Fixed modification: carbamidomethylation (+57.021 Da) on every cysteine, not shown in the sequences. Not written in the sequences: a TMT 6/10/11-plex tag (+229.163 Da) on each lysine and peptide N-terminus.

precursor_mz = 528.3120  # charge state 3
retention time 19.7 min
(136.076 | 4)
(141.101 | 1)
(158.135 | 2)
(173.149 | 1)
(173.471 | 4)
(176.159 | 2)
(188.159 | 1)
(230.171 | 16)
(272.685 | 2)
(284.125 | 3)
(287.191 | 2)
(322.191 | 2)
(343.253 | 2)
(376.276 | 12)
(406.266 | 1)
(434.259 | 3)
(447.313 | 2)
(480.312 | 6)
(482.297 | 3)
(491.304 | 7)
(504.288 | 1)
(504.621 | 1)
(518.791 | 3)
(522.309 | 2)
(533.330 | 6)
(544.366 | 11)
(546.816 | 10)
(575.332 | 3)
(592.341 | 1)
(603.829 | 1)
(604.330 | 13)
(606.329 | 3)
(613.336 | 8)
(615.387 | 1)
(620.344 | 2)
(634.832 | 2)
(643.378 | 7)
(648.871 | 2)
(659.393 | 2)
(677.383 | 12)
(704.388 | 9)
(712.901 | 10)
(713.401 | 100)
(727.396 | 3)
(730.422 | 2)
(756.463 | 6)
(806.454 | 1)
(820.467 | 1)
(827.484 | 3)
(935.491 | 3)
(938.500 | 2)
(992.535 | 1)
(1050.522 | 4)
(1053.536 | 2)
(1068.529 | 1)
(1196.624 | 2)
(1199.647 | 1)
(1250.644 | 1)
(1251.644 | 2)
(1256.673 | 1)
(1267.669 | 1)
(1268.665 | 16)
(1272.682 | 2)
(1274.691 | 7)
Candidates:
  GFWKDDK (confidence 0.99)
PTMs: only the fixed ones; Formula: C66[13C]12H118N13[15N]3O18; Theoretical neutral mass: 1581.9124 Da; Matched intensity: 23%; Bond coverage: 6 of 6; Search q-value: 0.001; Taxon: Chlamydomonas reinhardtii; Measured neutral mass: 1581.914 Da; Residues whose order the peaks leave open: none
Identified fragments: 230.171 = cleaved tag; 287.191 = b1; 376.276 = y1; 406.266 = a2; 434.259 = b2; 482.297 = y4++; 491.304 = y2; 522.309 = prec-H2O+++; 546.816 = b5++; 575.332 = y5++; 592.341 = a3; 604.330 = b6++; 606.329 = y3; 620.344 = b3; 648.871 = y6++

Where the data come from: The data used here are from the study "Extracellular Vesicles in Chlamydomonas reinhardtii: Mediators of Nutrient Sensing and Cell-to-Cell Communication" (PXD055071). Sample: Chlamydomonas reinhardtii. Sample details: material: extracellular vesicles from culture medium. The protease here was trypsin. Run on Orbitrap Fusion, fragmented with HCD.